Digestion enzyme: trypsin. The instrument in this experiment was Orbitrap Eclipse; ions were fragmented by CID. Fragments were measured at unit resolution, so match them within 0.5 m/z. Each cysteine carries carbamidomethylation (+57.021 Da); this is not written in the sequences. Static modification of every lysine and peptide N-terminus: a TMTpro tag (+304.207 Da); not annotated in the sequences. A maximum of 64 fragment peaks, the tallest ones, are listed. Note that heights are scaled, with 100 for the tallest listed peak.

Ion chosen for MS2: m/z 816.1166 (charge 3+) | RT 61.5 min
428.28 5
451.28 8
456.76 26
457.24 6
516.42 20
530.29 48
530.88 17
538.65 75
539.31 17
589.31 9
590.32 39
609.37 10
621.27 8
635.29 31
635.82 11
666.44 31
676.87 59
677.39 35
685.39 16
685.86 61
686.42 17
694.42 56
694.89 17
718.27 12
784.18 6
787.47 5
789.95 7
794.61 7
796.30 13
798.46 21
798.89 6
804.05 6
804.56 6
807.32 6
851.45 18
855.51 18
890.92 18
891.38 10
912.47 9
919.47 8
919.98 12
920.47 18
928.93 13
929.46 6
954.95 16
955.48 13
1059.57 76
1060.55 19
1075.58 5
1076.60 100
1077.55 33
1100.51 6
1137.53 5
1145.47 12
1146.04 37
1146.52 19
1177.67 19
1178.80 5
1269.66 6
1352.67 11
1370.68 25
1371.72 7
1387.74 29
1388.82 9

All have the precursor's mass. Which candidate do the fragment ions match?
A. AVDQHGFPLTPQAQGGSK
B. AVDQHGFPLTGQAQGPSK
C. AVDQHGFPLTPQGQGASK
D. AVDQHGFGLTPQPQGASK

The peptide is AVDQHGFPLTPQGQGASK (C). Tally of matched b and y ions: 24 for A, 23 for B, 29 for C and 21 for D.

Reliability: very high
Matched peaks: 451.28 y1, 609.37 y3, 666.44 y4, 794.61 y5, 851.45 y6, 1076.60 y8, 1177.67 y9, 589.31 y9^2, 1387.74 y11, 694.42 y11^2, 796.30 y13^2, 928.93 y15^2, 590.32 b3, 718.27 b4, 855.51 b5, 428.28 b5^2, 912.47 b6, 456.76 b6^2, 1059.57 b7, 530.29 b7^2, 1269.66 b9, 635.29 b9^2, 1370.68 b10, 685.86 b10^2, 798.46 b12^2, 890.92 b14^2, 919.47 b15^2, 954.95 b16^2, 787.47 y13-H2O^2, 676.87 b10-H2O^2, 1060.55 b7 isotope, 1077.55 y8 isotope, 1178.80 y9 isotope, 1371.72 b10 isotope, 1388.82 y11 isotope